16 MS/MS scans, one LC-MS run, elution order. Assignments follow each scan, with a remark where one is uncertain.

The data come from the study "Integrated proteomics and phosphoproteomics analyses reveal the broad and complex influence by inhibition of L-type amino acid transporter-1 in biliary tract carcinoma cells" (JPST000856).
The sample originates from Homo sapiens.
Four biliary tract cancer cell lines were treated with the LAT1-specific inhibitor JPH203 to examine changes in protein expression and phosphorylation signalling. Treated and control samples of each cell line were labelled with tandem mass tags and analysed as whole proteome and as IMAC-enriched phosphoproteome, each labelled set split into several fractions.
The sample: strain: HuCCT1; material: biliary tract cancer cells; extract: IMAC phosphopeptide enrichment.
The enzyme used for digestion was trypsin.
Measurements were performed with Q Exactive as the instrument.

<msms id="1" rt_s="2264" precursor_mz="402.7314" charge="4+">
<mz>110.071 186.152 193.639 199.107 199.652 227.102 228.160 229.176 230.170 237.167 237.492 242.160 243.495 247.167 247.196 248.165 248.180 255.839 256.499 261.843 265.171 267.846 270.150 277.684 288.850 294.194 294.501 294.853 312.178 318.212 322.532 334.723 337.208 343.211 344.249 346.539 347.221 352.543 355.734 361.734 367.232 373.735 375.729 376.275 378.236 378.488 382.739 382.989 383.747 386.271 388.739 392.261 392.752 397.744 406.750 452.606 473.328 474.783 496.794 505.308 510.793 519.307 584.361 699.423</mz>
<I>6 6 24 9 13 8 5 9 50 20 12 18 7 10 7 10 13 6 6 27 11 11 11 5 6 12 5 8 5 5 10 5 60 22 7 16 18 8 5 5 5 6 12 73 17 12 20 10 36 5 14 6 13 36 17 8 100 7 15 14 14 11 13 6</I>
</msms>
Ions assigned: y1 376.28, y2 473.33, y2^2 237.17, y4 699.42, b1 386.27, b1^2 193.64, b4^3 270.15, y3-H2O 584.36, b3-H3PO4^2 277.68, b4-H3PO4^2 355.73, b7-H3PO4^2 519.31, precursor-H3PO4^4 378.24, cleaved tag 230.17, precursor-H3PO4^4 M+1 378.49
Suggested sequence: [TMT6plex]-RVS[Phospho]RTPEPK[TMT6plex] (high, 90%); else [TMT6plex]-RVSRT[Phospho]PEPK[TMT6plex] (very low, 5%)
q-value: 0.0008
Stretches of unproven order: V2-R4, P6-E7

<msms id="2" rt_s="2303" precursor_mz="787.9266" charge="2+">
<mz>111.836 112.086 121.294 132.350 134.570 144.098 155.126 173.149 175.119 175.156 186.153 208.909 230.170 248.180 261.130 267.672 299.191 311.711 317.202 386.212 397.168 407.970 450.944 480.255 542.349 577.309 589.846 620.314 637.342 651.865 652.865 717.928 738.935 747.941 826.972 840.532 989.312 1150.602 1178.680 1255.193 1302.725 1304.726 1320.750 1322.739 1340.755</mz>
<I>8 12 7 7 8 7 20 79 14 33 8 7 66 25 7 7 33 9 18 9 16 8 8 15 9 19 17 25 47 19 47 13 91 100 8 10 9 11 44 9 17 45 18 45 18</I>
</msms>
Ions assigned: y1 175.12, y3 386.21, y6 637.34, y9 1178.68, y9^2 589.85, b1 397.17, y6-NH3 620.31, b4-H3PO4 840.53, precursor-H3PO4^2 738.94, internal-PSK[TMT6plex] 542.35, immonium R-NH3 112.09, cleaved tag 230.17
Suggested sequence: [TMT6plex]-S[Phospho]PSK[TMT6plex]PPGPNR (high, 90%)
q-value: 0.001
Stretches of unproven order: P2-K4, P5-G7, P8-N9

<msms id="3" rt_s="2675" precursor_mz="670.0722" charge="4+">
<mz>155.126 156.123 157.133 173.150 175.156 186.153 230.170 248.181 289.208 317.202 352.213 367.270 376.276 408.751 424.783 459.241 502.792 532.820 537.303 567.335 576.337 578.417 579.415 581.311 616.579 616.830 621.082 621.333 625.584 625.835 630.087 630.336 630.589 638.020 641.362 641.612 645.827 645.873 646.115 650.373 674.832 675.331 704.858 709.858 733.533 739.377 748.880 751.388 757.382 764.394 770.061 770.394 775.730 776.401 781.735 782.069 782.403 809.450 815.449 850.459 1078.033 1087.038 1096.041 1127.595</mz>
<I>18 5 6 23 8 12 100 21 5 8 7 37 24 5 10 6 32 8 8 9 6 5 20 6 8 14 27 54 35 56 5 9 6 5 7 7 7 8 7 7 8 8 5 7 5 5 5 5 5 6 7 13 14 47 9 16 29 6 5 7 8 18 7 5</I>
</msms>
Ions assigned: y1 376.28, y2 733.53, y2^2 367.27, y3^2 424.78, y5^2 532.82, b1 317.20, b6^2 502.79, y6-H3PO4^2 567.34, y8-H3PO4^2 704.86, b7-H3PO4^2 537.30, b9-H3PO4^2 674.83, a1 289.21, cleaved tag 230.17, b9-H3PO4^2 M+1 675.33
Suggested sequence: [TMT6plex]-STGK[TMT6plex]GDS[Phospho]C[Carbamidomethyl]DS[Phospho]SEDK[TMT6plex]K[TMT6plex] (high, 85%); else [TMT6plex]-STGK[TMT6plex]GDS[Phospho]C[Carbamidomethyl]DSS[Phospho]EDK[TMT6plex]K[TMT6plex] (very low, 10%)
Stretches of unproven order: T2-D6, S7-S10, S11-E12

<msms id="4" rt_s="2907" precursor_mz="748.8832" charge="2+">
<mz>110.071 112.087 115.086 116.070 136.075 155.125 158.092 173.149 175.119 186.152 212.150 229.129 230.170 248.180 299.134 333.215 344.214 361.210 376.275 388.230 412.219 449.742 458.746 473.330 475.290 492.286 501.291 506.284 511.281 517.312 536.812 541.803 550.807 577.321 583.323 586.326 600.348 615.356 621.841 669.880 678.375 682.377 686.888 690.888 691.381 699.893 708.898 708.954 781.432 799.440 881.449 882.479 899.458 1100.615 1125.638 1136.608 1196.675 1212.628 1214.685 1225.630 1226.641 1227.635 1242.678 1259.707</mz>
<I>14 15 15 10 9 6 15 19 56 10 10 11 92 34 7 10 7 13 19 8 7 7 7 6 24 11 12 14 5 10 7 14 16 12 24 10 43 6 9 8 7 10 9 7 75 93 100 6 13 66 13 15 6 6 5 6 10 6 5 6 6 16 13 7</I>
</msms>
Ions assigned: y1 175.12, y4 388.23, y6 615.36, y8 799.44, b1 361.21, b2 517.31, y1-NH3 158.09, y2-NH3 229.13, y8-H2O 781.43, y9-H3PO4 882.48, b3-H3PO4 600.35, b6-H3PO4^2 449.74, b7-H3PO4^2 506.28, b8-H3PO4^2 541.80, b9-H3PO4^2 577.32, a1 333.22, precursor-H3PO4^2 699.89, internal-PSN 299.13, internal-PSNL 412.22, immonium R-NH3 112.09, cleaved tag 230.17
Suggested sequence: [TMT6plex]-MRT[Phospho]PSNLAAAR (very high, 98%)
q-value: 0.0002
Stretches of unproven order: P4-S5, N6-L7

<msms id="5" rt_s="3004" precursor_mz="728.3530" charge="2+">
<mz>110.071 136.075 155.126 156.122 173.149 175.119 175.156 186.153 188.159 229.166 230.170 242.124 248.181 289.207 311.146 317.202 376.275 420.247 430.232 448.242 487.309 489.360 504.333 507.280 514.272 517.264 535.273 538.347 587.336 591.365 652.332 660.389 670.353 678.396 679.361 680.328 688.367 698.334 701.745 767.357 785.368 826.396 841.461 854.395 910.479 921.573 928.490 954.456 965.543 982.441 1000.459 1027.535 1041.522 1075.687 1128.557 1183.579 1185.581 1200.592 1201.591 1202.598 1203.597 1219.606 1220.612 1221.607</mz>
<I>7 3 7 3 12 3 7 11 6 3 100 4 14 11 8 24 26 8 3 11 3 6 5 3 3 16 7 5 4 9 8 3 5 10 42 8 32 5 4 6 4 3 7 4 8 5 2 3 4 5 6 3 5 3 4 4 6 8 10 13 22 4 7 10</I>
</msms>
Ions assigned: y1 376.28, y2 504.33, y3 591.37, y4 678.40, y5 841.46, b1 317.20, b2 448.24, y2-NH3 487.31, y4-H2O 660.39, y6-H3PO4 910.48, y7-H3PO4 1041.52, b2-H2O 430.23, b3-H3PO4 517.26, b4-H3PO4 680.33, b5-H3PO4 767.36, b6-H3PO4 854.40, b7-H3PO4 982.44, a1 289.21, a2 420.25, precursor-H3PO4^2 679.36, immonium Y 136.08, cleaved tag 230.17
Suggested sequence: [TMT6plex]-SMS[Phospho]YSSQK[TMT6plex] (high, 85%); else [TMT6plex]-SMSYS[Phospho]SQK[TMT6plex] (very low, 10%)
Stretches of unproven order: none

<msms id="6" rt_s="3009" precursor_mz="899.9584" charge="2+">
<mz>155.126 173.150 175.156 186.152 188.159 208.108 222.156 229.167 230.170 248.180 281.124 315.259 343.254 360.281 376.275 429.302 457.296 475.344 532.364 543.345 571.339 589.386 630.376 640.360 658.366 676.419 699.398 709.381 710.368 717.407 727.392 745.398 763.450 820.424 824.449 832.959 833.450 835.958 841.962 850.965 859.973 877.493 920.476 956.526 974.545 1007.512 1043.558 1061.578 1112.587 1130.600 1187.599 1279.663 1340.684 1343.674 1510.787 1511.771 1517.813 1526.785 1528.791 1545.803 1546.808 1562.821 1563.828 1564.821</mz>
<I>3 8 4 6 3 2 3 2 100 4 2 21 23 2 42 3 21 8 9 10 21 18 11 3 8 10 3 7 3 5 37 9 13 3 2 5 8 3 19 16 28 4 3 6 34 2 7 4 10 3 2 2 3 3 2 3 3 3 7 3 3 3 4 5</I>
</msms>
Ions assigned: y1 376.28, y2 475.34, y3 532.36, y4 589.39, y5 676.42, y6 763.45, y7 877.49, y8 974.55, b1 343.25, b2 457.30, b3 571.34, b4 658.37, y8-H2O 956.53, y9-H3PO4 1043.56, y10-H3PO4 1130.60, b4-H2O 640.36, b5-H3PO4 727.39, b6-H3PO4 824.45, a1 315.26, a2 429.30, a3 543.35, a4 630.38, precursor-H3PO4^2 850.97, cleaved tag 230.17
Suggested sequence: [TMT6plex]-LNNSS[Phospho]PNSSGGVK[TMT6plex] (high, 95%)
Stretches of unproven order: none

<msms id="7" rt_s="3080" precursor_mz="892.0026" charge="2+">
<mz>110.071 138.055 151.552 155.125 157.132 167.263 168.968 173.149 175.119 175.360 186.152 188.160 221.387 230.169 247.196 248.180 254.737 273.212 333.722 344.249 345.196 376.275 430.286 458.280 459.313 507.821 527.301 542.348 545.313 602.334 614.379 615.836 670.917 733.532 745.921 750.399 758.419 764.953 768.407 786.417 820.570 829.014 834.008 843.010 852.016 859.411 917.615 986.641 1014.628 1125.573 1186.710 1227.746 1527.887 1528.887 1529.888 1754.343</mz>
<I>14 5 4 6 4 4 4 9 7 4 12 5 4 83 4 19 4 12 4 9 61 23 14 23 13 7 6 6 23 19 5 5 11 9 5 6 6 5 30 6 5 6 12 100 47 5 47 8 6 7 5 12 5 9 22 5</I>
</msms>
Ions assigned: y1 376.28, y2 733.53, y3 820.57, y4 917.62, b1 345.20, b2 458.28, b3 545.31, b4 602.33, y5-H3PO4 986.64, y6-H3PO4^2 542.35, y8-H3PO4 1227.75, y8-H3PO4^2 614.38, y9-H3PO4^2 670.92, b3-H2O 527.30, b6-H3PO4 768.41, a2 430.29, precursor-H3PO4^2 843.01, cleaved tag 230.17
Suggested sequence: [TMT6plex]-DISGPS[Phospho]PSK[TMT6plex]K[TMT6plex] (very high, 99%)
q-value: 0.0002
Stretches of unproven order: P5-S6

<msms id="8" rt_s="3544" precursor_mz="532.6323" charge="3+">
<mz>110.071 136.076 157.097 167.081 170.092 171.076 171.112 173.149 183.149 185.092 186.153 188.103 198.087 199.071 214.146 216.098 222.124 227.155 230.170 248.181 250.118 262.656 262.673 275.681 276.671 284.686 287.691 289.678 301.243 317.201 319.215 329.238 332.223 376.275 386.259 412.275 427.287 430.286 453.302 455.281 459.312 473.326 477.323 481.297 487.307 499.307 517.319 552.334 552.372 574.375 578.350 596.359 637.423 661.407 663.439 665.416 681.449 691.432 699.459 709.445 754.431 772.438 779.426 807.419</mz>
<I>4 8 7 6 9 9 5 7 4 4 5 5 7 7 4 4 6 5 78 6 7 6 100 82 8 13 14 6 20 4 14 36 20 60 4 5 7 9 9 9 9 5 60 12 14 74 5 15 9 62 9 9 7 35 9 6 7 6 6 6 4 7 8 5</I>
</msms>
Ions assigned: y1 376.28, y2 477.32, y3 574.38, y3^2 287.69, y4 661.41, b1 329.24, b2 430.29, b5 807.42, y2-H2O 459.31, y5-NH3 772.44, b2-H2O 412.28, b3-H3PO4 499.31, b4-H3PO4 596.36, b5-H3PO4 709.45, a1 301.24, a5 779.43, internal-SP-CO 157.10, internal-SP-H2O 167.08, internal-SP 185.09, internal-QS-CO 188.10, internal-QS-H2O 198.09, internal-QS 216.10, cleaved tag 230.17
Suggested sequence: [TMT6plex]-VTS[Phospho]PLQSPTK[TMT6plex] (very high, 98%)
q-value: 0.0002
Stretches of unproven order: S3-L5

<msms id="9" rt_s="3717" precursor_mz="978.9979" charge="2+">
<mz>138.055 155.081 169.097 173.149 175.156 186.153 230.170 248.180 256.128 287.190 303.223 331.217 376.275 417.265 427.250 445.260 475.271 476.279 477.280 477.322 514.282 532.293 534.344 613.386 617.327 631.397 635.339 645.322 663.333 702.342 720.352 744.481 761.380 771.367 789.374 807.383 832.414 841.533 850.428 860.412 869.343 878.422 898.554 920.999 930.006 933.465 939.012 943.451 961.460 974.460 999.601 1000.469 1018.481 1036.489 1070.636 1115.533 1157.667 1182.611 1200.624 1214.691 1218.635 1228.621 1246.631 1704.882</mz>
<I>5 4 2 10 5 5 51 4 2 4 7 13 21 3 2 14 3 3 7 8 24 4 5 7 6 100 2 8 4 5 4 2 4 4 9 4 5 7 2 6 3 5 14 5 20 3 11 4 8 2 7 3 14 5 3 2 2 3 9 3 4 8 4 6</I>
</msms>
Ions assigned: y1 376.28, y2 477.32, y3 534.34, y4 631.40, y5 744.48, y6 841.53, y7 898.55, y8 999.60, y9 1070.64, y10 1157.67, y11 1214.69, b1 331.22, b2 445.26, y4-H2O 613.39, b2-H2O 427.25, b3-H3PO4 514.28, b4-H3PO4 645.32, b5-H3PO4 702.34, b6-H3PO4 789.37, b6-H2O 869.34, b7-H3PO4 860.41, b8-H3PO4 961.46, b9-H3PO4 1018.48, b10-H3PO4 1115.53, b11-H3PO4 1228.62, a1 303.22, a2 417.27, precursor-H3PO4^2 930.01, internal-GP 155.08, internal-TGP 256.13, cleaved tag 230.17
Suggested sequence: [TMT6plex]-TNS[Phospho]MGSATGPLPGTK[TMT6plex] (moderate, 75%); else [TMT6plex]-TNSMGS[Phospho]ATGPLPGTK[TMT6plex] (very low, 20%)

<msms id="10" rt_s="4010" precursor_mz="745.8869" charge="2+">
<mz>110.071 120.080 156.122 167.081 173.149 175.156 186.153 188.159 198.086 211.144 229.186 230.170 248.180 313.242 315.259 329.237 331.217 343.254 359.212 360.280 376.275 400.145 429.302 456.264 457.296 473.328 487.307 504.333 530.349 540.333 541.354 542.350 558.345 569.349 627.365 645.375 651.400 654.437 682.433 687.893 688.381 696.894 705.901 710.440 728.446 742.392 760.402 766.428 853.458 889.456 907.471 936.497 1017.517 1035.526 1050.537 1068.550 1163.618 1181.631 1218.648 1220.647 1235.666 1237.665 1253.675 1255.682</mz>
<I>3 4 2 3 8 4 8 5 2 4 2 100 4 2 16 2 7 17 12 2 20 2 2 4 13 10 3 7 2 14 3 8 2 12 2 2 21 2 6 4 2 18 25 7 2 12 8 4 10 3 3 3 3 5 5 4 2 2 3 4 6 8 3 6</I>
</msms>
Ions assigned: y1 376.28, y2 504.33, y3 651.40, y4 766.43, y5 853.46, b1 343.25, b2 457.30, y2-NH3 487.31, y6-H3PO4 936.50, y7-H3PO4 1050.54, b3-H3PO4 540.33, b4-H3PO4 627.37, b5-H3PO4 742.39, b6-H3PO4 889.46, b7-H3PO4 1017.52, a1 315.26, a2 429.30, precursor-H3PO4^2 696.89, immonium F 120.08, cleaved tag 230.17
Suggested sequence: [TMT6plex]-LNT[Phospho]SDFQK[TMT6plex] (moderate, 80%); else [TMT6plex]-LNTS[Phospho]DFQK[TMT6plex] (very low, 15%)

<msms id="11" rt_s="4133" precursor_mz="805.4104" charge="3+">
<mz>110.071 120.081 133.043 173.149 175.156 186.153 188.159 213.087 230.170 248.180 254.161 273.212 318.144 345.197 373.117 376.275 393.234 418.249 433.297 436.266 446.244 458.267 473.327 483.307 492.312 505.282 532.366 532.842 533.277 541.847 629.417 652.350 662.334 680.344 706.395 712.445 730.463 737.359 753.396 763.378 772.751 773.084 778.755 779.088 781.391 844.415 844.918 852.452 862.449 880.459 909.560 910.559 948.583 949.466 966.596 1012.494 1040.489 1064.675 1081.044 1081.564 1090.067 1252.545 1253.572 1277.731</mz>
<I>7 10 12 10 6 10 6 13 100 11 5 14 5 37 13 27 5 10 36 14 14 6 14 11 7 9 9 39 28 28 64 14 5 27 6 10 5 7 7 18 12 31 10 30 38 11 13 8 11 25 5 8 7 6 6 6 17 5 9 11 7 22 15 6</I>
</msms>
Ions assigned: y1 376.28, y2 433.30, y3 532.37, y4 629.42, b1 345.20, b2 446.24, b3 533.28, b4 680.34, b5 781.39, b6 880.46, b7 1040.49, y7-H3PO4^2 483.31, y8-H3PO4 1064.68, y8-H3PO4^2 532.84, b4-H2O 662.33, b5-H2O 763.38, b6-H2O 862.45, b13-H3PO4^2 844.42, a2 418.25, a3 505.28, a4 652.35, a5 753.40, a7 1012.49, precursor-H3PO4^3 772.75, internal-PD 213.09, internal-PR 254.16, internal-C[Carbamidomethyl]PD 373.12, immonium F 120.08, immonium C(cam) 133.04, cleaved tag 230.17, precursor-H3PO4^3 M+1 773.08, b13-H3PO4^2 M+1 844.92
Suggested sequence: [TMT6plex]-DTSFTVC[Carbamidomethyl]PDVPRT[Phospho]PVGK[TMT6plex] (very high, 99%)
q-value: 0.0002
Stretches of unproven order: P8-T13

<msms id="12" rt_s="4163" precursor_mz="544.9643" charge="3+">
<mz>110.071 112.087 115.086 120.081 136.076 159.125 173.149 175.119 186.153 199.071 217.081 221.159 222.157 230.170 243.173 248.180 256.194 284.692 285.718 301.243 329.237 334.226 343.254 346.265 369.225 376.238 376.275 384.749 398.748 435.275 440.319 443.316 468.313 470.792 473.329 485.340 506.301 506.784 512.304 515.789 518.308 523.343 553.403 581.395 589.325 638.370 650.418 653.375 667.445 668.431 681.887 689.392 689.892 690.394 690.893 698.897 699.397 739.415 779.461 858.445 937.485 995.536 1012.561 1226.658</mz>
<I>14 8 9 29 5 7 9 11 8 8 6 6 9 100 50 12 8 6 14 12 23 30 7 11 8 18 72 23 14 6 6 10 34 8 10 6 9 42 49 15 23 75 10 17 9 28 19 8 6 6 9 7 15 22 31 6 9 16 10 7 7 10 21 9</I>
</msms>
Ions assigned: y1 376.28, y2 523.34, y3 638.37, y4 739.42, b1 329.24, b2 485.34, b2^2 243.17, y6-H3PO4 937.49, b2-NH3 468.31, b3-NH3 581.40, b4-H3PO4 667.45, b4-H3PO4^2 334.23, b5-H3PO4^2 398.75, b7-H3PO4 1012.56, b7-H3PO4^2 506.78, a1 301.24, precursor-H3PO4^3 512.30, internal-TD-H2O 199.07, internal-TD 217.08, immonium R-NH3 112.09, immonium F 120.08, cleaved tag 230.17
Suggested sequence: [TMT6plex]-VRLS[Phospho]ETDFK[TMT6plex] (very high, 99%)
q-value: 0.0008
Stretches of unproven order: L3-E5

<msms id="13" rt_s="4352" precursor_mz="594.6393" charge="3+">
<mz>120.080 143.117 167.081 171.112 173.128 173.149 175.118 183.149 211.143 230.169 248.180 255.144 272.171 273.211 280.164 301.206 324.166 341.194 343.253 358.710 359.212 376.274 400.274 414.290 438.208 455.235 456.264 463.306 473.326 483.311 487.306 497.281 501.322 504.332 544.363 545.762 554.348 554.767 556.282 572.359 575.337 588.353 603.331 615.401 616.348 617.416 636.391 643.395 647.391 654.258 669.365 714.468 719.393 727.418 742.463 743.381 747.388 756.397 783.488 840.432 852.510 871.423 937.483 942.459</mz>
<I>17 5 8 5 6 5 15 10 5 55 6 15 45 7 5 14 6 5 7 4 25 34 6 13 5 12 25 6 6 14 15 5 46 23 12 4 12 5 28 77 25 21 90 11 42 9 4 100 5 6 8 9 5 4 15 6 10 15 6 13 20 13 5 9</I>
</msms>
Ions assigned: y1 175.12, y2 272.17, y5 654.26, b1 301.21, b2 414.29, b3 501.32, b4 572.36, b5 643.40, b6 742.46, y2-NH3 255.14, y3-H3PO4 341.19, y4-H3PO4 455.24, y5-H3PO4 556.28, y6-H3PO4 669.37, y7-H3PO4 756.40, y8-H3PO4 871.42, y9-H3PO4 942.46, b3-H2O 483.31, b4-H2O 554.35, a1 273.21, a3 473.33, a4 544.36, a5 615.40, a6 714.47, internal-AV-CO 143.12, internal-AV 171.11, cleaved tag 230.17
Suggested sequence: [TMT6plex]-ALSAAVADSLTNS[Phospho]PR (very high, 99%)
Stretches of unproven order: A7-L10, T11-S13

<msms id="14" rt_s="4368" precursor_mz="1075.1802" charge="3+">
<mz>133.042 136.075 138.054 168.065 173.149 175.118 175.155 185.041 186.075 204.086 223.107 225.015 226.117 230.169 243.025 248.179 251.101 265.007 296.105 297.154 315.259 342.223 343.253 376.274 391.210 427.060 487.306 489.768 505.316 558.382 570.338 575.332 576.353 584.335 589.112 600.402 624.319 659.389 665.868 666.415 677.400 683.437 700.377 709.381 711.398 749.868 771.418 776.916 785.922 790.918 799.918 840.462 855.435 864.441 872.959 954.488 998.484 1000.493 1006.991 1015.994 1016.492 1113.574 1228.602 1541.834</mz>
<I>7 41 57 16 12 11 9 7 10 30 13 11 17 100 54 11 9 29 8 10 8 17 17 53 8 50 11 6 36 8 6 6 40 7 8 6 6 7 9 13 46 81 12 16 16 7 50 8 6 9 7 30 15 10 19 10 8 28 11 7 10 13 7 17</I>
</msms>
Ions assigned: y1 376.27, y2 505.32, y3 576.35, y4 677.40, y5 840.46, y6 1000.49, y7 1113.57, y8 1228.60, b1 343.25, b3 600.40, b4^2 391.21, y2-H2O 487.31, y4-H2O 659.39, b4-H3PO4 683.44, b4-H3PO4^2 342.22, b9-H3PO4^2 584.34, b9-H2O^2 624.32, b10-H3PO4^2 665.87, b11-H3PO4^2 709.38, b12-H3PO4^2 790.92, b13-H3PO4^2 855.44, b16-H3PO4^2 1006.99, a1 315.26, internal-YS-CO 223.11, internal-PQ 226.12, internal-YS 251.10, internal-PQA 297.15, immonium C(cam) 133.04, immonium Y 136.08, cleaved tag 230.17
Suggested sequence: [TMT6plex]-ITRT[Phospho]PQASTYSYETSDLC[Carbamidomethyl]YTAEK[TMT6plex] (high, 95%)
Stretches of unproven order: T2-R3, P5-S15

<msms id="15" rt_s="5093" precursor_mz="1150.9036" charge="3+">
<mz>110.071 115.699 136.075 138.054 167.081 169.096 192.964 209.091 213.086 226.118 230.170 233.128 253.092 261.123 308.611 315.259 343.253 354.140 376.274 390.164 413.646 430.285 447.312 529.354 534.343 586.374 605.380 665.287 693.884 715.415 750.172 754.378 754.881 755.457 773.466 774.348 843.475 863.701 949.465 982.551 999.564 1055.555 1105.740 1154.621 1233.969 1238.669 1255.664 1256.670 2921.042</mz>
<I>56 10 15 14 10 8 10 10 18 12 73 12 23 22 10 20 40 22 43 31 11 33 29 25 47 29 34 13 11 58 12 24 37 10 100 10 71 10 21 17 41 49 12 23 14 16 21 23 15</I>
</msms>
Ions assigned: y1 376.27, y2 447.31, y3 534.34, y4 605.38, y6 773.47, y8 999.56, b1 343.25, b2 430.29, b3 529.35, b4 586.37, b5 715.42, b6 843.48, b8 1055.56, b9 1154.62, b10 1255.66, b12^2 754.38, y6-H2O 755.46, a1 315.26, internal-PA 169.10, internal-PD 213.09, internal-QP 226.12, internal-PY-CO 233.13, internal-HD 253.09, internal-PY 261.12, internal-THD 354.14, internal-PYE 390.16, internal-PDVTHD 665.29, immonium H 110.07, immonium Y 136.08, cleaved tag 230.17, b12^2 M+1 754.88, b10 M+1 1256.67
Suggested sequence: [TMT6plex]-LSVGEQPDVTHDPYEFLQS[Phospho]PEPAASAK[TMT6plex] (high, 95%)
Stretches of unproven order: P7-D8, H11-D12, P13-S19, P20-E21, P22-A23

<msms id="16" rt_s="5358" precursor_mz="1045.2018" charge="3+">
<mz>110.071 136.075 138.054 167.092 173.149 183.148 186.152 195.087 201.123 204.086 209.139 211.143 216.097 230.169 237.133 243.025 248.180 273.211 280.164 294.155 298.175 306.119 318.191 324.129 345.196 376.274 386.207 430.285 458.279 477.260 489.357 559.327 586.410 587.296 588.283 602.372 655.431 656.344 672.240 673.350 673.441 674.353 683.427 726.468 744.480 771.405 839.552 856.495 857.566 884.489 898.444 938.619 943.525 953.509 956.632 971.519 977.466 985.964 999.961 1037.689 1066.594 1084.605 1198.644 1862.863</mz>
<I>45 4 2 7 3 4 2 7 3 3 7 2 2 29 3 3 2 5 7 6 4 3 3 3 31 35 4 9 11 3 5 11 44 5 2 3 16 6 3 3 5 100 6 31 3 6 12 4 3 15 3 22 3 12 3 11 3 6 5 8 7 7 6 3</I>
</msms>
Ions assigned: y1 376.27, y2 489.36, y3 586.41, b1 345.20, b2 458.28, b3 559.33, b4 674.35, b5 771.41, b6 884.49, b7 971.52, b8 1084.61, b9 1198.64, b16^2 999.96, y4-H3PO4 655.43, y5-H3PO4 726.47, y6-H3PO4 839.55, y7-H3PO4 938.62, y8-H3PO4 1037.69, b4-H2O 656.34, b7-H2O 953.51, b8-H2O 1066.59, a2 430.29, a6 856.50, a7 943.53, internal-GH-CO 167.09, internal-PL-CO 183.15, internal-GH 195.09, internal-LS 201.12, internal-HV-CO 209.14, internal-PL 211.14, internal-NT 216.10, internal-HV 237.13, internal-PLS-H2O 280.16, internal-GHV 294.16, internal-PLS 298.18, internal-EGH-H2O 306.12, internal-EGH 324.13, immonium H 110.07, cleaved tag 230.17
Suggested sequence: [TMT6plex]-DITDPLSLNTC[Carbamidomethyl]TDEGHVVLAS[Phospho]PLK[TMT6plex] (very high, 99%)
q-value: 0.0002
Stretches of unproven order: T10-H16, V17-S21